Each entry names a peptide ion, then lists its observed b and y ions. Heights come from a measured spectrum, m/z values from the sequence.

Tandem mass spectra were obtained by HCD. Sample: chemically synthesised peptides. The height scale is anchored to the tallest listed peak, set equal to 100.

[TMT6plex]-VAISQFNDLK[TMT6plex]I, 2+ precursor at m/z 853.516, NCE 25
    329.239 <63> = b1
    400.276 <40> = b2
    489.360 <23> = y2
    513.360 <72> = b3
    600.392 <18> = b4
    602.444 <96> = y3
    717.471 <9> = y4
    728.450 <17> = b5
    787.969 <100> = b10 2+
    831.514 <30> = y5
    875.519 <12> = b6
    978.582 <15> = y6
    989.562 <7> = b7
    1104.589 <44> = b8
    1106.641 <13> = y7
    1193.673 <34> = y8
    1217.673 <7> = b9
    1306.757 <7> = y9
    1377.794 <21> = y10

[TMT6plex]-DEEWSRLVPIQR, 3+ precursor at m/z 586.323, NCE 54
    175.119 <100> = y1
    257.161 <2> = y4 2+
    303.178 <16> = y2
    345.197 <74> = b1
    416.262 <8> = y3
    474.240 <50> = b2
    513.314 <27> = y4
    516.751 <34> = b6 2+
    573.293 <4> = b7 2+
    603.282 <48> = b3
    612.383 <4> = y5
    642.365 <2> = y10 2+
    725.467 <4> = y6
    789.362 <10> = b4
    876.394 <7> = b5

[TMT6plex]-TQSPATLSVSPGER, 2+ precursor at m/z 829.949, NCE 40
    175.119 <100> = y1
    304.162 <5> = y2
    331.218 <91> = b1
    361.183 <7> = y3
    458.236 <82> = y4
    459.276 <87> = b2
    545.268 <36> = y5
    546.308 <86> = b3
    557.299 <4> = y11 2+
    643.361 <4> = b4
    644.336 <14> = y6
    714.398 <40> = b5
    731.368 <28> = y7
    815.446 <53> = b6
    844.452 <16> = y8
    928.530 <19> = b7
    945.500 <12> = y9
    1015.562 <29> = b8
    1016.537 <19> = y10
    1113.590 <52> = y11
    1200.622 <25> = y12
    1328.680 <11> = y13
    1484.779 <8> = b13

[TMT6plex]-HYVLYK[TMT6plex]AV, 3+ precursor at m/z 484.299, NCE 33
    118.086 <5> = y1
    184.118 <3> = b1 2+
    189.123 <11> = y2
    265.650 <37> = b2 2+
    315.184 <53> = b3 2+
    355.226 <2> = y4 2+
    367.229 <78> = b1
    371.726 <22> = b4 2+
    411.768 <1> = y5 2+
    453.258 <3> = b5 2+
    530.292 <100> = b2
    546.381 <58> = y3
    629.361 <78> = b3
    631.887 <27> = b6 2+
    667.405 <5> = b7 2+
    709.445 <60> = y4
    742.445 <30> = b4
    822.529 <35> = y5
    905.508 <1> = b5
    921.597 <2> = y6

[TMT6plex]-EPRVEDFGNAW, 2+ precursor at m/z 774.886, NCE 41
    205.097 <53> = y1
    276.134 <12> = y2
    359.213 <90> = b1
    420.742 <23> = b5 2+
    456.266 <7> = b2
    478.256 <100> = b6 2+
    551.790 <6> = b7 2+
    612.367 <7> = b3
    637.322 <51> = b9 2+
    840.478 <11> = b5
    955.505 <44> = b6
    1102.573 <3> = b7
    1159.594 <15> = b8
    1190.559 <44> = y10
    1273.637 <13> = b9

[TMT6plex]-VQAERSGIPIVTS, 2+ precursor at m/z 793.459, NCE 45
    106.050 <5> = y1
    207.098 <51> = y2
    306.166 <4> = y3
    329.239 <92> = b1
    419.250 <3> = y4
    450.759 <13> = b6 2+
    457.297 <77> = b2
    465.274 <33> = y9 2+
    479.269 <80> = b7 2+
    516.303 <11> = y5
    528.334 <59> = b3
    535.811 <40> = b8 2+
    584.338 <100> = b9 2+
    629.387 <13> = y6
    640.880 <37> = b10 2+
    657.377 <57> = b4
    813.478 <10> = b5
    900.510 <6> = b6
    929.541 <20> = y9
    957.531 <22> = b7
    1070.616 <17> = b8
    1257.680 <8> = y12
    1280.752 <5> = b10

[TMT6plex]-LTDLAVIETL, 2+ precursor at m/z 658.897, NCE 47
    132.102 <11> = y1
    233.150 <13> = y2
    343.254 <14> = b1
    444.302 <6> = b2
    559.329 <100> = b3
    672.413 <71> = b4
    743.450 <100> = b5
    842.518 <22> = b6
    955.603 <1> = b7

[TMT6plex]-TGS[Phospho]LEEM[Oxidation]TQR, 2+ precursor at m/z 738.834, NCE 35
    175.119 <100> = y1
    303.178 <38> = y2
    331.218 <48> = b1
    388.239 <32> = b2
    404.225 <29> = y3
    551.261 <22> = y4
    555.238 <6> = b3
    668.322 <11> = b4
    680.303 <27> = y5
    797.364 <20> = b5
    809.346 <6> = y6
    922.430 <16> = y7
    926.407 <13> = b6